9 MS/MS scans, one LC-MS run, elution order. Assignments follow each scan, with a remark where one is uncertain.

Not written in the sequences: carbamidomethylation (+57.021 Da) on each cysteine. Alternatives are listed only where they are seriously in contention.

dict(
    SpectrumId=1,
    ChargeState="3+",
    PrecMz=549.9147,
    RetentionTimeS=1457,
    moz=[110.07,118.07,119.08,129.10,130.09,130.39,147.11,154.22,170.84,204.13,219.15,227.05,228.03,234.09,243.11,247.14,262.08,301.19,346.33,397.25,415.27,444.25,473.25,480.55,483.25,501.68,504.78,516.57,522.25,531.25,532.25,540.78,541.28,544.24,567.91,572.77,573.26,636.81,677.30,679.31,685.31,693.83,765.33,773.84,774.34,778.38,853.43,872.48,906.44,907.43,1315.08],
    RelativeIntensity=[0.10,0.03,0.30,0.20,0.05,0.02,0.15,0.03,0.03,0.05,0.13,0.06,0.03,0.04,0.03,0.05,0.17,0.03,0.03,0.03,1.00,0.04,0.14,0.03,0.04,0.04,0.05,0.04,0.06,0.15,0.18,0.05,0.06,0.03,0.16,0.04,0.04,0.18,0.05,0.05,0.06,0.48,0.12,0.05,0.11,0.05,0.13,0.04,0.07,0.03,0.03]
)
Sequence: TCNGATHQVTCRDK
Confidence in the match: 99%
Assigned peaks:
147.11 y1+ +K
679.31 y5+
778.38 y6+ +V
906.44 y7+ +Q
522.25 y8++ +H
572.77 y9++ +T
636.81 y11++ +GA
693.83 y12++ +N
773.84 y13++ +C
262.08 b2+ +TC
129.10 y1-H2O+
130.09 y1-NH3+
685.31 y12-NH3++
765.33 y13-NH3++
234.09 a2+
544.24 p-NH3+++
243.11 int. NGA
110.07 H immonium

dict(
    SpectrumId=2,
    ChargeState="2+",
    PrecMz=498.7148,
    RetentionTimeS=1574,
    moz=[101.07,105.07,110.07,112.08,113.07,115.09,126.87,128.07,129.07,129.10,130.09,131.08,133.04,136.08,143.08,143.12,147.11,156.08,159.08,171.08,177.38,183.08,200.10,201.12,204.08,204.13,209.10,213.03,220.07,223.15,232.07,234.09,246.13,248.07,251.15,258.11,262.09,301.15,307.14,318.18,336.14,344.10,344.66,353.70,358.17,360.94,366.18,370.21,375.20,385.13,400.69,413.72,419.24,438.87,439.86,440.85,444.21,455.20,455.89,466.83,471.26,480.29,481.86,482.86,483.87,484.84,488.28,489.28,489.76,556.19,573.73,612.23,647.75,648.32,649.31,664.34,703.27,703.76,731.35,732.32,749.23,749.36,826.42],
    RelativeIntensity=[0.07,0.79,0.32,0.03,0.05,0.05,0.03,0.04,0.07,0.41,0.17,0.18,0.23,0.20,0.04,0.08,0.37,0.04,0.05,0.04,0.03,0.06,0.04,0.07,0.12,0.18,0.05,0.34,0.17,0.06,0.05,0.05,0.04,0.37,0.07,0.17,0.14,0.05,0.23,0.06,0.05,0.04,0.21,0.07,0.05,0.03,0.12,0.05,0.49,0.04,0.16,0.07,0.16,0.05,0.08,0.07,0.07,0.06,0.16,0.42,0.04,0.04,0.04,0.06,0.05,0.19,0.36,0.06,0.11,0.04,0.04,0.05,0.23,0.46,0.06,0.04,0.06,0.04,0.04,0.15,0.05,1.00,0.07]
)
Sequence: SCTCLGNGK
Confidence in the match: 99%
Assigned peaks:
147.11 y1+ +K
204.13 y2+ +G
318.18 y3+ +N
375.20 y4+ +G
488.28 y5+ +L
749.36 y7+ +TC
455.20 y8++ +C
248.07 b2+ +SC
129.10 y1-H2O+
130.09 y1-NH3+
301.15 y3-NH3+
358.17 y4-NH3+
471.26 y5-NH3+
731.35 y7-H2O+
366.18 y7-H2O++
220.07 a2+
133.04 C(cam) immonium

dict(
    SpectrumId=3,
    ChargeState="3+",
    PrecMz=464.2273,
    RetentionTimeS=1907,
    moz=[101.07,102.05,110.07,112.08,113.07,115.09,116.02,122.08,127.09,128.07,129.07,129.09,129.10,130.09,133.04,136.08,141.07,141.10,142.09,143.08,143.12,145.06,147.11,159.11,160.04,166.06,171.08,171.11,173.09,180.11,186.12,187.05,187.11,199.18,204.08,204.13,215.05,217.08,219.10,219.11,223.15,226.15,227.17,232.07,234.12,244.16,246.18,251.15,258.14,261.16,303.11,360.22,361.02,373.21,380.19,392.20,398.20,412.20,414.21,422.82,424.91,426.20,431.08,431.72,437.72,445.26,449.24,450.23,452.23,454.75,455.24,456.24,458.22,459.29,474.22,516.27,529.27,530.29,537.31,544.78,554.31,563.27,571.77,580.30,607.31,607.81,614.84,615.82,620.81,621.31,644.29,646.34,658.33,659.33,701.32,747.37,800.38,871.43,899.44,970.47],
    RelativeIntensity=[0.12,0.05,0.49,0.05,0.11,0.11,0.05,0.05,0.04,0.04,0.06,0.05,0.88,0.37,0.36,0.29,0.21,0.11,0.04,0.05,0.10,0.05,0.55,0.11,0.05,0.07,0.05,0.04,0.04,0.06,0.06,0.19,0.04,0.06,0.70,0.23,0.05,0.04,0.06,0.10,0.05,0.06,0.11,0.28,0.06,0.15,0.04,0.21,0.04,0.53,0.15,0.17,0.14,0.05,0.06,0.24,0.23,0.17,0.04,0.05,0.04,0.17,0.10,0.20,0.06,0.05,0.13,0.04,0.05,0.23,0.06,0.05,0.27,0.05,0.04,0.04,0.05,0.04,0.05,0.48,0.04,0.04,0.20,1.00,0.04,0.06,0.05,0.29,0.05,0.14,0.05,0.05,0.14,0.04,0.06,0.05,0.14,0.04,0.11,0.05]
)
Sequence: CAAGQRCQVVGGK
Confidence in the match: 99%
Assigned peaks:
147.11 y1+ +K
204.13 y2+ +G
261.16 y3+ +G
360.22 y4+ +V
459.29 y5+ +V
747.37 y7+ +CQ
516.27 y9++ +QR
544.78 y10++ +G
580.30 y11++ +A
615.82 y12++ +A
232.07 b2+ +CA
303.11 b3+ +A
644.29 b6+ +GQR
129.10 y1-H2O+
130.09 y1-NH3+
186.12 y2-H2O+
187.11 y2-NH3+
133.04 a1+
204.08 a2+
458.22 p-H2O+++
115.09 int. AA-CO
129.07 int. AG
143.08 int. AA
101.07 Q immonium

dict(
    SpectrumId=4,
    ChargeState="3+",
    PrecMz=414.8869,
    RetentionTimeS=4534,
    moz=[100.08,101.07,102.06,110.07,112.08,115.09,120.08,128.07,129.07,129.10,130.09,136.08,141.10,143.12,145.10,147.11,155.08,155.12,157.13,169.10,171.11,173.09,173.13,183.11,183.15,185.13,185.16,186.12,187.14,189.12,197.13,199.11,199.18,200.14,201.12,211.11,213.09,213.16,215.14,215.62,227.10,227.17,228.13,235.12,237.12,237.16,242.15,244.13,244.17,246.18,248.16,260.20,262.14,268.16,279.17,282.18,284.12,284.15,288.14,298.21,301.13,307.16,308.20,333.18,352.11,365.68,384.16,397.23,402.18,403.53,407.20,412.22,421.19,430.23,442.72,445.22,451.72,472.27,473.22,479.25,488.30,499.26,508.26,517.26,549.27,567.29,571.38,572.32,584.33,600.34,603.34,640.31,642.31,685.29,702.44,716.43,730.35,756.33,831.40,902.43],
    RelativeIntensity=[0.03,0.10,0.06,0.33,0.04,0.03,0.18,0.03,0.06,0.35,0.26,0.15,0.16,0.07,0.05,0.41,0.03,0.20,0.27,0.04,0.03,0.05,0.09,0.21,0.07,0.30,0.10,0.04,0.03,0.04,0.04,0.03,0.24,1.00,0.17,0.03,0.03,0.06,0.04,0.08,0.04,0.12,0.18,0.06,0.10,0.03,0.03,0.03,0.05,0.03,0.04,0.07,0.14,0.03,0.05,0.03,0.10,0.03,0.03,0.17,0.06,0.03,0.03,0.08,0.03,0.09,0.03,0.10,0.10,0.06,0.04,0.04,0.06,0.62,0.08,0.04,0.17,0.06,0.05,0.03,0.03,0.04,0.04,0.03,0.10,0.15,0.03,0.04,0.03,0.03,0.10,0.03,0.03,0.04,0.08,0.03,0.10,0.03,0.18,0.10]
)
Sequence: NILATYHPADK
Confidence in the match: 99%
Assigned peaks:
147.11 y1+ +K
262.14 y2+ +D
333.18 y3+ +A
430.23 y4+ +P
215.62 y4++
567.29 y5+ +H
284.15 y5++
730.35 y6+ +Y
365.68 y6++
831.40 y7+ +T
902.43 y8+ +A
451.72 y8++
508.26 y9++ +L
228.13 b2+ +NI
129.10 y1-H2O+
130.09 y1-NH3+
244.13 y2-H2O+
412.22 y4-H2O+
549.27 y5-H2O+
407.20 y7-H2O++
442.72 y8-H2O++
499.26 y9-H2O++
211.11 b2-NH3+
200.14 a2+
141.10 int. PA-CO
145.10 int. AT-CO
155.08 int. AT-H2O
157.13 int. LA-CO
169.10 int. PA
173.09 int. AT
185.13 int. LA
199.18 int. IL-CO
227.17 int. IL
235.12 int. HP
284.12 int. PAD
298.21 int. ILA
301.13 int. YH
384.16 int. TYH-H2O
402.18 int. TYH
110.07 H immonium
136.08 Y immonium

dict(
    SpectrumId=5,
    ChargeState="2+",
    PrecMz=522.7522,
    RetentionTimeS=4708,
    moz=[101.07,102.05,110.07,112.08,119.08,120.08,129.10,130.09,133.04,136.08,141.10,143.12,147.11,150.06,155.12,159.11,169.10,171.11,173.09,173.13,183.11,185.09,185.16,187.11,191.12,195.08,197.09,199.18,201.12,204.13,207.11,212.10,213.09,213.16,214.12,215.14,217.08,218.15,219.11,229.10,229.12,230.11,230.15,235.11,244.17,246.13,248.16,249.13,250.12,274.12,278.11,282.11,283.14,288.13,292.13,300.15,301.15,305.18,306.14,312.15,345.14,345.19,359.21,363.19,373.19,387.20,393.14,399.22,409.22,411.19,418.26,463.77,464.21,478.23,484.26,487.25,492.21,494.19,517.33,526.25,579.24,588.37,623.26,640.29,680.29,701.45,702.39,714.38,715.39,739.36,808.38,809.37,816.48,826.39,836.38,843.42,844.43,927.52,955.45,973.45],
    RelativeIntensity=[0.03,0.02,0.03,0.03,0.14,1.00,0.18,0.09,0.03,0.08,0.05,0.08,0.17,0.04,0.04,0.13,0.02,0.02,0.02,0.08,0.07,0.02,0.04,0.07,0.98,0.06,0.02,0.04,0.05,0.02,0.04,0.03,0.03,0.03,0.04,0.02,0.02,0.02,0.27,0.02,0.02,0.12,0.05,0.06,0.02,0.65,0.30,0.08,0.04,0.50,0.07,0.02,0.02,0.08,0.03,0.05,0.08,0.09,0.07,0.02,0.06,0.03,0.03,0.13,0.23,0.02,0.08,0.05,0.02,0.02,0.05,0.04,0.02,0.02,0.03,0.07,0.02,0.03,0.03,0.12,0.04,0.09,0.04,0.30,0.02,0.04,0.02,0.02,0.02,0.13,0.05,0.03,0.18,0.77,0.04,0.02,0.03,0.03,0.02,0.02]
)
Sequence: AFSVNYDTK
Confidence in the match: 99%
Assigned peaks:
147.11 y1+ +K
248.16 y2+ +T
363.19 y3+ +D
526.25 y4+ +Y
640.29 y5+ +N
739.36 y6+ +V
826.39 y7+ +S
973.45 y8+ +F
219.11 b2+ +AF
306.14 b3+ +S
129.10 y1-H2O+
130.09 y1-NH3+
230.15 y2-H2O+
623.26 y5-NH3+
808.38 y7-H2O+
809.37 y7-NH3+
955.45 y8-H2O+
478.23 y8-H2O++
288.13 b3-H2O+
387.20 b4-H2O+
191.12 a2+
159.11 int. SV-CO
169.10 int. SV-H2O
187.11 int. SV
207.11 int. FS-CO
214.12 int. VN
217.08 int. DT
235.11 int. FS
250.12 int. NY-CO
278.11 int. NY
283.14 int. SVN-H2O
301.15 int. SVN
393.14 int. NYD
464.21 int. SVNY
494.19 int. NYDT
120.08 F immonium
136.08 Y immonium
Looks chimeric with: TQDIAVISAK (2+), giving y2+ 218.15, b2+ 230.11, y3+ 305.18, b3+ 345.14, y4+ 418.26, y5+ 517.33, y6+ 588.37, y7+ 701.45, y8+ 816.48

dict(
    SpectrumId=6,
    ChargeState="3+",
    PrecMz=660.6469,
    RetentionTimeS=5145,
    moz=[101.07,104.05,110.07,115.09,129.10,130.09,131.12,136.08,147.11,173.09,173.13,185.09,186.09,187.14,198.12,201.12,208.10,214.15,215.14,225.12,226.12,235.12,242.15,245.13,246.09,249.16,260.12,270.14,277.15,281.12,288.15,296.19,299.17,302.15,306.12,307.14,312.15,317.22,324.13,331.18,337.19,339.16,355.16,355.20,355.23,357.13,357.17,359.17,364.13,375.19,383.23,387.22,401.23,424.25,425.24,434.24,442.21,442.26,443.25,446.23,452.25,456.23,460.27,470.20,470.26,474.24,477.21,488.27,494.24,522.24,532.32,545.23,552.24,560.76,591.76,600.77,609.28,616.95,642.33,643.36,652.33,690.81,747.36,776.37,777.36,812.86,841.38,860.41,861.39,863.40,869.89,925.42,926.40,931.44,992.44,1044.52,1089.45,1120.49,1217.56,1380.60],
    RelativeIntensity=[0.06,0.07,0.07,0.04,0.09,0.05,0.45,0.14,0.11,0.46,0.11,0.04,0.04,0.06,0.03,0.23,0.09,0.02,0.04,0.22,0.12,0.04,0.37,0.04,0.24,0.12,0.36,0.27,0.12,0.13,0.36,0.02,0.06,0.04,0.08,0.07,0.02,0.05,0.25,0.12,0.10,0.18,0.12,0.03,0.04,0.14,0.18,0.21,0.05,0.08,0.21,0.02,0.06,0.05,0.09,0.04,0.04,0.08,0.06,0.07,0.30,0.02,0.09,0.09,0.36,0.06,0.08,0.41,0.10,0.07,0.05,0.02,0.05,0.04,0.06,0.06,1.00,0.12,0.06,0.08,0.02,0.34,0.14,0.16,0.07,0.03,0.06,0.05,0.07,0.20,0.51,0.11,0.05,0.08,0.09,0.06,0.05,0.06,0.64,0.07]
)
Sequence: LQGGMLYPQESPSRECK
Confidence in the match: 99%
Assigned peaks:
147.11 y1+ +K
307.14 y2+ +C
776.37 y6+
863.40 y7+ +S
992.44 y8+ +E
560.76 y9++ +Q
1217.56 y10+ +P
609.28 y10++
690.81 y11++ +Y
747.36 y12++ +L
841.38 y14++ +GM
869.89 y15++ +G
242.15 b2+ +LQ
299.17 b3+ +G
129.10 y1-H2O+
130.09 y1-NH3+
552.24 y9-NH3++
600.77 y10-NH3++
861.39 y15-NH3++
925.42 y16-NH3++
225.12 b2-NH3+
339.16 b4-NH3+
470.20 b5-NH3+
214.15 a2+
246.09 int. GGM
302.15 int. GML
355.16 int. PQE
359.17 int. GGML
101.07 Q immonium
104.05 M immonium
136.08 Y immonium

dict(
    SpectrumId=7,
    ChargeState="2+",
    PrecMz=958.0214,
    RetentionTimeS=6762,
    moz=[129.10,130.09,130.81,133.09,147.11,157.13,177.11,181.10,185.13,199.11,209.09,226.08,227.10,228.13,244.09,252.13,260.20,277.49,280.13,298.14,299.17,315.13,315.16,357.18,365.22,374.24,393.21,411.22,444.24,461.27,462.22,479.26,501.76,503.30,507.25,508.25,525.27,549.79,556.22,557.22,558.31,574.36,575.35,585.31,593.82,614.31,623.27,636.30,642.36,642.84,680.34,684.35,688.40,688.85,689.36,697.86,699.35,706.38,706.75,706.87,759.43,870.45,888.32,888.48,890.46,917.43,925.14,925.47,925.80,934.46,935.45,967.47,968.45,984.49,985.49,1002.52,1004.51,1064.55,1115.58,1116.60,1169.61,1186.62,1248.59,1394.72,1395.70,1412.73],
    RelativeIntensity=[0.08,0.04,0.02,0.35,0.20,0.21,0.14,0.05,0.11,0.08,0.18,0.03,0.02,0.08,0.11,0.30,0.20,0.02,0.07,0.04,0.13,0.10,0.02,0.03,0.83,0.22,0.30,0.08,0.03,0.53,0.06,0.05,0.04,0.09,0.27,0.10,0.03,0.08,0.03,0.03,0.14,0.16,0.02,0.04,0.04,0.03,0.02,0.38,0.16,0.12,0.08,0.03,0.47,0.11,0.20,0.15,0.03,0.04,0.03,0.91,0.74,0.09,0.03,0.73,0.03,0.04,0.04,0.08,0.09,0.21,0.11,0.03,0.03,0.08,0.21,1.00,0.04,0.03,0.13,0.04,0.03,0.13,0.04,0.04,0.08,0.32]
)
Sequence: AFLK[Carbamyl]EPALNEANLSNLK
Confidence in the match: 75%
Also possible: [Carbamyl]-AFLKEPALNEANLSNLK [15%]
These differ only in where the modification sits.
Assigned peaks (best match):
147.11 y1+ +K
260.20 y2+ +L
374.24 y3+ +N
461.27 y4+ +S
574.36 y5+ +L
688.40 y6+ +N
759.43 y7+ +A
888.48 y8+ +E
1002.52 y9+ +N
501.76 y9++
558.31 y10++ +L
593.82 y11++ +A
642.36 y12++ +P
1412.73 y13+ +E
706.87 y13++
503.30 b4+
129.10 y1-H2O+
130.09 y1-NH3+
444.24 y4-NH3+
985.49 y9-NH3+
549.79 y10-NH3++
1169.61 y11-NH3+
585.31 y11-NH3++
1394.72 y13-H2O+
1395.70 y13-NH3+
697.86 y13-H2O++
157.13 int. AL-CO
185.13 int. AL
199.11 int. EP-CO
209.09 int. EP-H2O
226.08 int. NE-H2O
227.10 int. EP
228.13 int. LN
244.09 int. NE
280.13 int. EPA-H2O
298.14 int. EPA
299.17 int. ALN
315.13 int. NEA
357.18 int. LNE
411.22 int. EPAL

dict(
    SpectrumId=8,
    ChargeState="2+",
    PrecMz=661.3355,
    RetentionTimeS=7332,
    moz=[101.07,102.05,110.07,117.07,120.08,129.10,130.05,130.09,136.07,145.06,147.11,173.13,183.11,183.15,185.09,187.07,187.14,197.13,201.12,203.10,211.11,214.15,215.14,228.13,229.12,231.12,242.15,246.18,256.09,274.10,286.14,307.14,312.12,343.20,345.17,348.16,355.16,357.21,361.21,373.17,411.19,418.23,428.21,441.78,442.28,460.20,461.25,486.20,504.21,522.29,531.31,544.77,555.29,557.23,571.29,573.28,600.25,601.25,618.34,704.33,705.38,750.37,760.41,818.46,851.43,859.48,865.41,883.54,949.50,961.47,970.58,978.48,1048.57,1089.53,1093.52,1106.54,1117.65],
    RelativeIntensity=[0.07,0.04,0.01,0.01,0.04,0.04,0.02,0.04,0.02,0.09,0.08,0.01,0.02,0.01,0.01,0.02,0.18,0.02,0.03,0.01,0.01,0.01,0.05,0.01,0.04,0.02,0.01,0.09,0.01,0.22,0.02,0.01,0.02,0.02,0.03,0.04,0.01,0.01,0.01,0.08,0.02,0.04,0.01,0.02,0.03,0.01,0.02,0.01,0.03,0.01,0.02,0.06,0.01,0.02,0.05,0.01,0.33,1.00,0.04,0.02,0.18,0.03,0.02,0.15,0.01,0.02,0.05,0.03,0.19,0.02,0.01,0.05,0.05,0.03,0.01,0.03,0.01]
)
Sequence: SGEVMISSLGDVK
Confidence in the match: 99%
Assigned peaks:
147.11 y1+ +K
246.18 y2+ +V
361.21 y3+ +D
418.23 y4+ +G
531.31 y5+ +L
618.34 y6+ +S
705.38 y7+ +S
818.46 y8+ +I
949.50 y9+ +M
1048.57 y10+ +V
145.06 b2+ +SG
274.10 b3+ +E
373.17 b4+ +V
504.21 b5+ +M
704.33 b7+ +IS
961.47 b10+ +SLG
129.10 y1-H2O+
130.09 y1-NH3+
343.20 y3-H2O+
256.09 b3-H2O+
355.16 b4-H2O+
486.20 b5-H2O+
117.07 a2+
345.17 a4+
286.14 int. GEV
102.05 E immonium

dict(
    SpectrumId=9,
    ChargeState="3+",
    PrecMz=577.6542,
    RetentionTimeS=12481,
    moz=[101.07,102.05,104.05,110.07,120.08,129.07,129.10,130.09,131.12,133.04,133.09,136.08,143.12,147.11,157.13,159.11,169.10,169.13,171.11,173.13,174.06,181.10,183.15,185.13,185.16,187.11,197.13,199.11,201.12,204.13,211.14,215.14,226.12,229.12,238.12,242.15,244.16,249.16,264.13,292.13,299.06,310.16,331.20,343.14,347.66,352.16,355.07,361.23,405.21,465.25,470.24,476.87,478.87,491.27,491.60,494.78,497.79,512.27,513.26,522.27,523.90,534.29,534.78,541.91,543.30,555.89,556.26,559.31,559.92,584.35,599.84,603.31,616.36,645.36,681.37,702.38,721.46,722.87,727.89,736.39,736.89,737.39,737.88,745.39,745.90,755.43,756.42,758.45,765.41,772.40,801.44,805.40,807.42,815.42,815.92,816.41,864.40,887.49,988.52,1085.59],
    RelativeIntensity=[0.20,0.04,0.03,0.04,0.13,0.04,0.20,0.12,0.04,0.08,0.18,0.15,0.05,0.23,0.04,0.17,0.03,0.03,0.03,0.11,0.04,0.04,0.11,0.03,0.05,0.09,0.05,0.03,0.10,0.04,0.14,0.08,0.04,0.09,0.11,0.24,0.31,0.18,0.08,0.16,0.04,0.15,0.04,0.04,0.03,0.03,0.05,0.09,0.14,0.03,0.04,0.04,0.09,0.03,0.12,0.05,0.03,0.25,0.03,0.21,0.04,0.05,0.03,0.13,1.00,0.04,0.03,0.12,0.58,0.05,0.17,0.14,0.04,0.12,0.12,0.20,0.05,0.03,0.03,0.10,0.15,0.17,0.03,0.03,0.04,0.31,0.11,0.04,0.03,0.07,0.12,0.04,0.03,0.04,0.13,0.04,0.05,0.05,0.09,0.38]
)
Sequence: GAIQYIPTELDQVRK
Confidence in the match: 99%
Assigned peaks:
147.11 y1+ +K
645.36 y5+
758.45 y6+ +L
887.49 y7+ +E
988.52 y8+ +T
494.78 y8++
1085.59 y9+ +P
543.30 y9++
599.84 y10++ +I
681.37 y11++ +Y
745.39 y12++ +Q
129.07 b2+ +GA
242.15 b3+ +I
129.10 y1-H2O+
130.09 y1-NH3+
534.29 y9-H2O++
534.78 y9-NH3++
736.39 y12-H2O++
736.89 y12-NH3++
101.07 a2+
405.21 int. IQY
556.26 int. PTELD
102.05 E immonium
136.08 Y immonium
737.39 y12-NH3++ isotope
745.90 y12++ isotope

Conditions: The sample was sourced from Homo sapiens. FFPE tissue microdissection, protein extraction, digestion, LC-MS/MS on Q Exactive; total protein approach quantification. The method of fragmentation was HCD.